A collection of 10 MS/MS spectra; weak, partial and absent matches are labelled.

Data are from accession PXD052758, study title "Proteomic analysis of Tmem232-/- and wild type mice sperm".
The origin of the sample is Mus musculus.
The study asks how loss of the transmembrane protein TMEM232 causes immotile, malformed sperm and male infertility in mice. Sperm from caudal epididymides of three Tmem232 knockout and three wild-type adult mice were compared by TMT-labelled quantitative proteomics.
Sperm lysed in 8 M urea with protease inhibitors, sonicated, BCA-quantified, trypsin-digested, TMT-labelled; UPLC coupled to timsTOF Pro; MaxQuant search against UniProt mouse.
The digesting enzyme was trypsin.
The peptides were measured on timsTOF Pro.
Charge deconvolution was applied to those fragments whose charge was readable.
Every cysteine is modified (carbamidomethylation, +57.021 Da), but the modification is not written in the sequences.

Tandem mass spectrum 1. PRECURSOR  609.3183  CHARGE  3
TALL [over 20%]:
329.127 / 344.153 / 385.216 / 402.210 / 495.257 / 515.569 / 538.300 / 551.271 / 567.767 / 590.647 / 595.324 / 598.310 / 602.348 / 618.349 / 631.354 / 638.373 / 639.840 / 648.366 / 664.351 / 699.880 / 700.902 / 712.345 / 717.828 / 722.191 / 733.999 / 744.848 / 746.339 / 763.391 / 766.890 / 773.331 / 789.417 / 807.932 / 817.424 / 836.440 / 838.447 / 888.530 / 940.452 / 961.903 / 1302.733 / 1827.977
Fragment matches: 538.300 (y4); 838.447 (y7); 807.932 (y14++); 836.440 (y15++); 766.890 (b15++); 639.840 (y11-NH3++)
First choice: GPGFATKDITN[Deamidated]GKPFFK (fairly confident, 85%); else another sequence or form (doubtful, 15%)
Precursor mass error: -4.4 ppm | Explained intensity: 22%

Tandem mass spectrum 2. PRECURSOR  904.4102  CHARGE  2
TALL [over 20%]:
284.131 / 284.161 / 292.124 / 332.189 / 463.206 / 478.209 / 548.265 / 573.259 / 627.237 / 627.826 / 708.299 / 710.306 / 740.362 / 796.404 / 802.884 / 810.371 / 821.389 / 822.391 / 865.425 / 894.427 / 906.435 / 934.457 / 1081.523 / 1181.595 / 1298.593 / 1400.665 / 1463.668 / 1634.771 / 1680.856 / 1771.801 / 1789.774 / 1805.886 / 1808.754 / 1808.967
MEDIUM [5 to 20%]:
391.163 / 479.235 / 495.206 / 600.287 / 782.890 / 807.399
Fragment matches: 332.189 (y3); 548.265 (y5); 708.299 (y6); 821.389 (y7); 934.457 (y8); 1081.523 (y9); 1298.593 (y11); 810.371 (y14++); 391.163 (b4-H2O); 478.209 (int(GCFL))
First choice: STYGTGCFLLCN[Deamidated]TGQK (fairly confident, 90%); else STYGTGCFLLCNTGQ[Deamidated]K (doubtful, 5%)
Localization is not certain.
Precursor mass error: +7.8 ppm | Explained intensity: 26%

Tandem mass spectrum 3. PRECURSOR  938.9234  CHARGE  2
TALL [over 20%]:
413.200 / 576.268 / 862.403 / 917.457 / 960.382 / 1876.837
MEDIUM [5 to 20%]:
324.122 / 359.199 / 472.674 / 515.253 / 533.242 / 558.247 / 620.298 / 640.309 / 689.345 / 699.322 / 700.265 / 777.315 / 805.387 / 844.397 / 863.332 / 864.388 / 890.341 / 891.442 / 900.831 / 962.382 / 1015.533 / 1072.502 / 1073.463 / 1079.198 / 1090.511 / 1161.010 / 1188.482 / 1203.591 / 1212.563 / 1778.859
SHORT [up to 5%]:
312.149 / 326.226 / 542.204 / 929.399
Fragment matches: 359.199 (y3); 700.265 (y6); 863.332 (y7); 960.382 (y8); 1073.463 (y9); 1188.482 (y10); 413.200 (b4); 576.268 (b5); 689.345 (b6); 917.457 (b8); 515.253 (y5-H3PO4); 862.403 (y8-H3PO4); 1090.511 (y10-H3PO4); 1203.591 (y11-H3PO4); 558.247 (b5-H2O); 1876.837 (prec)
First choice: TPVDYIDLPYSSS[Phospho]PSR (fairly confident, 85%); else TPVDYIDLPYSS[Phospho]SPSR (doubtful, 10%)
Localization is not certain.
Precursor mass error: +1.6 ppm | Explained intensity: 67%

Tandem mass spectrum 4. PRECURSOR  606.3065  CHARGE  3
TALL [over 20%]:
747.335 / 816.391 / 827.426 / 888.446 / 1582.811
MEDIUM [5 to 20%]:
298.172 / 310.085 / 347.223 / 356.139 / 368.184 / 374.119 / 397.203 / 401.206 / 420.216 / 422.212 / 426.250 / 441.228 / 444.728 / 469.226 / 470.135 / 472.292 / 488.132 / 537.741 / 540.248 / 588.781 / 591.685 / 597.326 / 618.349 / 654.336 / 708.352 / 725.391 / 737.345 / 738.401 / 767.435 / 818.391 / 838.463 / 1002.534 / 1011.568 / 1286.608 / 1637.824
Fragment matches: 347.223 (y3); 816.391 (y7); 1582.811 (y14); 827.426 (y15++); 888.446 (b8); 444.728 (b8++); 469.226 (int(PEEL))
First choice: YAGLKPEELPT[Dehydrated]CESLK (doubtful, 15%); else YAGLKPEELPTCE[Dehydrated]SLK (doubtful, 10%); else another sequence or form (leaning, 75%)
Localization is not certain.

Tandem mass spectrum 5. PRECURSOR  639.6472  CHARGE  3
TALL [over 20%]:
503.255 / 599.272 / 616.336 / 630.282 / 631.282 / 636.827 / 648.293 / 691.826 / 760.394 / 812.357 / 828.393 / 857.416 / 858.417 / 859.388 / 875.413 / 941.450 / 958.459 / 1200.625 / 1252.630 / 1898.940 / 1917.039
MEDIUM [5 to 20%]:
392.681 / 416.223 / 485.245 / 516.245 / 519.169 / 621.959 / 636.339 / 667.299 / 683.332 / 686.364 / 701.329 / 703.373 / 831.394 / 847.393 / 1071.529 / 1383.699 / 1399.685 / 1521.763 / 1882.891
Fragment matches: 416.223 (y4); 503.255 (y5); 616.336 (y6); 703.373 (y7); 760.394 (y8); 875.413 (y9); 958.459 (y10); 1071.529 (y11); 648.293 (b5); 828.393 (b16++); 485.245 (y5-H2O); 857.416 (y9-H2O); 1252.630 (y13-NH3); 516.245 (b4-NH3); 630.282 (b5-H2O); 631.282 (b5-NH3); 941.450 (b8-H2O); 599.272 (b11-NH3++); 858.417 (y9-H2O 13C)
First choice: QKEFDPTIT[Dehydrated]DGSLSGPSR (tentative, 60%); else QKEFDPTITD[Dehydrated]GSLSGPSR (doubtful, 25%)
Localization is not certain.

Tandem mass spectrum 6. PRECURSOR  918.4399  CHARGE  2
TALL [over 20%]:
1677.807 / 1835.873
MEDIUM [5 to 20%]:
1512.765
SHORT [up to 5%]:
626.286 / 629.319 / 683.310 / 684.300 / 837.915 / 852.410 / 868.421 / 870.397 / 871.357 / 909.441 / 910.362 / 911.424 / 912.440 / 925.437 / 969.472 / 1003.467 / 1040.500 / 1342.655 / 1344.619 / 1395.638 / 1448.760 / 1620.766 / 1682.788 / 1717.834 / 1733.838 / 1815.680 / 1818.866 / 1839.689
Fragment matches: 629.319 (y7); 912.440 (y10); 969.472 (y11); 1040.500 (y12); 1677.807 (y19); 626.286 (b7); 683.310 (b8); 1717.834 (y20-NH3); 909.441 (prec-H2O++); 1835.873 (prec)
First choice: TGP[Oxidation]P[Oxidation]GPSGIAGP[Oxidation]P[Oxidation]GP[Oxidation]P[Oxidation]GAAGK (doubtful, 20%); else TGPP[Oxidation]GP[Oxidation]SGIAGP[Oxidation]P[Oxidation]GP[Oxidation]P[Oxidation]GAAGK (doubtful, 20%); else another sequence or form (tentative, 60%)
Localization is not certain.

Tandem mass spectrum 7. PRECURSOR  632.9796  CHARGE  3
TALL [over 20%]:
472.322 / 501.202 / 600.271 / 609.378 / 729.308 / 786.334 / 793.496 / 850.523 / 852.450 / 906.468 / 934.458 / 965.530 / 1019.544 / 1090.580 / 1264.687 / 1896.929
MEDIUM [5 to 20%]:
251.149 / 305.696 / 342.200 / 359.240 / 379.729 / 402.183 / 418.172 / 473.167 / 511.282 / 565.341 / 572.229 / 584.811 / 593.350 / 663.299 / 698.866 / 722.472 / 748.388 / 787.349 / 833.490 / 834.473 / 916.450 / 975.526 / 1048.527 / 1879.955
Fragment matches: 359.240 (y3); 472.322 (y4); 609.378 (y5); 722.472 (y6); 793.496 (y7); 850.523 (y8); 584.811 (y11++); 698.866 (y13++); 501.202 (b4); 600.271 (b5); 729.308 (b6); 786.334 (b7); 833.490 (y8-NH3); 1896.929 (prec); 251.149 (int(LH)); 342.200 (int(EIV))
First choice: M[Oxidation]E[Dehydrated]EIVEGCTGALHILAR (tentative, 45%); else M[Oxidation]EE[Dehydrated]IVEGCTGALHILAR (tentative, 45%)
Localization is not certain.

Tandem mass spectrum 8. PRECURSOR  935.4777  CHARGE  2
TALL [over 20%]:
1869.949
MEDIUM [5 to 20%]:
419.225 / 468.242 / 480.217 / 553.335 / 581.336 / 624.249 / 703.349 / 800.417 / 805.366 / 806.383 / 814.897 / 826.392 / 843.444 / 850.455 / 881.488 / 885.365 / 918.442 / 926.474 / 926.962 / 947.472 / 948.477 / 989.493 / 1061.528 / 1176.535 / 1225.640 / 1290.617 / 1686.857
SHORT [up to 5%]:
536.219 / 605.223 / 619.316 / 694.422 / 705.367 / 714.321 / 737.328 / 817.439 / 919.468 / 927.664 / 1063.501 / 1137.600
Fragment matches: 624.249 (y5); 737.328 (y6); 947.472 (y8); 1176.535 (y10); 843.444 (y15++); 468.242 (b5); 581.336 (b6); 694.422 (b7); 553.335 (a6); 926.474 (prec-H2O++); 926.962 (prec-NH3++); 1869.949 (prec)
First choice: PSSPVLLNDPILCDMAK (fairly confident, 90%)
Precursor mass error: +1.7 ppm | Explained intensity: 49%

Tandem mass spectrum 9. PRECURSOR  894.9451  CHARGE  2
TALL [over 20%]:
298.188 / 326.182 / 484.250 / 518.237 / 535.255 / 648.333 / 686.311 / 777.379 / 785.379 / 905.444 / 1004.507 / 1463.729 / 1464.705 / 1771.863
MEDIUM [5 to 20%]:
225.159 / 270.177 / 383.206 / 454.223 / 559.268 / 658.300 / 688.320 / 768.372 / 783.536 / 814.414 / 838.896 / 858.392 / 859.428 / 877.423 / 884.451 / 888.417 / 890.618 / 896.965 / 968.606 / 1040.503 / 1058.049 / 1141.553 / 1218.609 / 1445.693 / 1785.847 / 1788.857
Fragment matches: 535.255 (y4); 648.333 (y5); 777.379 (y6); 905.444 (y7); 1004.507 (y8); 1218.609 (y10); 1463.729 (y13); 326.182 (b2); 383.206 (b3); 484.250 (b4); 686.311 (b6); 785.379 (b7); 884.451 (b8); 1141.553 (b10); 518.237 (y4-NH3); 888.417 (y7-NH3); 1445.693 (y13-H2O); 298.188 (a2)
First choice: [Delta:H(2)C(2)]-LWGTSDVVQEIQEMK (fairly confident, 90%)
Precursor mass error: -0.4 ppm | Explained intensity: 65%

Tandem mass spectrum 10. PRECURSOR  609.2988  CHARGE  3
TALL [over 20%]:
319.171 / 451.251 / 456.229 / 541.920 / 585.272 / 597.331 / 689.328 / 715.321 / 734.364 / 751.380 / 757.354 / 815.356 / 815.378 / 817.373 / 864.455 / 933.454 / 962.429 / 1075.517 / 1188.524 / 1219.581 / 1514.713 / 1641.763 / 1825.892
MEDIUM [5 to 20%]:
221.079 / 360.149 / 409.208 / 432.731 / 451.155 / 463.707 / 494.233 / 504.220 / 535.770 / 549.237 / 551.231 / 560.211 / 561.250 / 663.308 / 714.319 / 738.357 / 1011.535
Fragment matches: 319.171 (y3); 456.229 (y4); 585.272 (y5); 714.319 (y6); 815.356 (y7); 962.429 (y8); 1075.517 (y9); 757.354 (y13++); 1641.763 (y14); 751.380 (b7); 864.455 (b8); 432.731 (b8++); 1011.535 (b9); 817.373 (b15-H2O++)
First choice: ALQHSN[Deamidated]VLFTEEHGSR (fairly confident, 85%); else another sequence or form (doubtful, 15%)
Precursor mass error: -0.5 ppm | Explained intensity: 50%